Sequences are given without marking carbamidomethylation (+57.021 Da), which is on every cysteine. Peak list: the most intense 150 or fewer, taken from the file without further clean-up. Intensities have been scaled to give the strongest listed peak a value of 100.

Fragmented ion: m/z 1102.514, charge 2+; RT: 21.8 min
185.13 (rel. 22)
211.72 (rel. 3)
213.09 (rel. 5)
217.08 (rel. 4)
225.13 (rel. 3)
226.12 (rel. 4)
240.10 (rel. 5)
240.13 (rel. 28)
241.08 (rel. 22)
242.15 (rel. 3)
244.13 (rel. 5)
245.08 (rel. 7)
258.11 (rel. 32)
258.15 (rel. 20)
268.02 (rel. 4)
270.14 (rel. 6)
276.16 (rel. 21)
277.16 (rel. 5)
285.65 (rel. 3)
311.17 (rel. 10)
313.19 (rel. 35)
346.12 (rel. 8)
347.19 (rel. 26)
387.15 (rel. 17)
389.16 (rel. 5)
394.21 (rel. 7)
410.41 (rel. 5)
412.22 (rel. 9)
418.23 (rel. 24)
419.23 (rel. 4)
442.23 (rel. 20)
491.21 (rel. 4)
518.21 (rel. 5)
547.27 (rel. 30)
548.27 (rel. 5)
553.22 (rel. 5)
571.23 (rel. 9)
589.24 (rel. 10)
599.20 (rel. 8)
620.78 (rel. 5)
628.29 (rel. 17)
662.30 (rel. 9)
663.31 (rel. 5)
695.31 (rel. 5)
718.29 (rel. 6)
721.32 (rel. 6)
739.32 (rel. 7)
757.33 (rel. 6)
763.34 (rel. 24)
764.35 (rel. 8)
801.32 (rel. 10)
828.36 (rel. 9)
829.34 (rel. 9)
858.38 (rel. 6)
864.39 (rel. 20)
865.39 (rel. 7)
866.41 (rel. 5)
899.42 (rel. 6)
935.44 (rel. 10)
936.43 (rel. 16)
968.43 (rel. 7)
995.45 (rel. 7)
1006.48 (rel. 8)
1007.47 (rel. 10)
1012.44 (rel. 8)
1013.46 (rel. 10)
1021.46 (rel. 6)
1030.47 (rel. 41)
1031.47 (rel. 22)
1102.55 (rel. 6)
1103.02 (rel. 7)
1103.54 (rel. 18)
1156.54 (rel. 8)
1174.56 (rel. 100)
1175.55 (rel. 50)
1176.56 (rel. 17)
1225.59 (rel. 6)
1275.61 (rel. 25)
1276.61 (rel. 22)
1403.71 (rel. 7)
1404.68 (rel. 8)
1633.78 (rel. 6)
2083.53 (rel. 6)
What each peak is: 185.13 is b2+, 217.08 is internal-TD, 240.10 is internal-QE-H2O, 240.13 is internal-PAA, 244.13 is internal-DK, 245.08 is internal-ED, 258.11 is internal-QE, 258.15 is y2-H2O+, 270.14 is internal-TPA, 276.16 is y2+, 277.16 is y2+ iso1, 311.17 is internal-PAAA, 313.19 is b3+, 346.12 is internal-TDE, 347.19 is y3+, 387.15 is internal-QEE, 412.22 is internal-PAAAT, 418.23 is y4+, 419.23 is y4+ iso1, 442.23 is b4+, 547.27 is y5+, 548.27 is y5+ iso1, 662.30 is y6+, 663.31 is y6+ iso1, 763.34 is y7+, 764.35 is y7+ iso1, 801.32 is b7+, 864.39 is y8+, 935.44 is y9+, 1006.48 is y10+, 1012.44 is b9-H2O+, 1013.46 is b9-NH3+, 1030.47 is b9+, 1031.47 is b9+ iso1, 1156.54 is y12-H2O+, 1174.56 is y12+, 1275.61 is y13+, 1276.61 is y13+ iso1, 1403.71 is y14+, 1633.78 is y16+
Shortlist:
- ALQEEDDKTPAAATTDEAAEK (prob. 99%)
Chemical formula: C90H146N24O40; Theoretical neutral mass: 2203.0128 Da; Matched intensity: 65%; Protein: Uncharacterized protein (LMXM_31_3150, E9B398); Order not fixed by the main ion series: A1-L2, P10-A11, E20-K21

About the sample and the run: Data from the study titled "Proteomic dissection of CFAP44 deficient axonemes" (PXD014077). Sample source (organism): Leishmania mexicana MHOM/GT/2001/U1103. The study asks how loss of the axonemal protein CFAP44 changes the protein composition of the Leishmania mexicana flagellar axoneme. Flagellar skeletons were purified from CFAP44 knockout promastigotes and the parental Cas9 T7 line and compared by label-free quantitative proteomics. Recorded for this sample: strain: MHOM/GT/2001/U1103 Cas9 T7; material: flagellar skeletons (axonemes) of promastigotes; genotype: parental (Cas9 T7); extract: detergent- and salt-insoluble flagellar skeleton fraction. The digestion used trypsin. The instrument was Q Exactive, and the fragmentation method was HCD.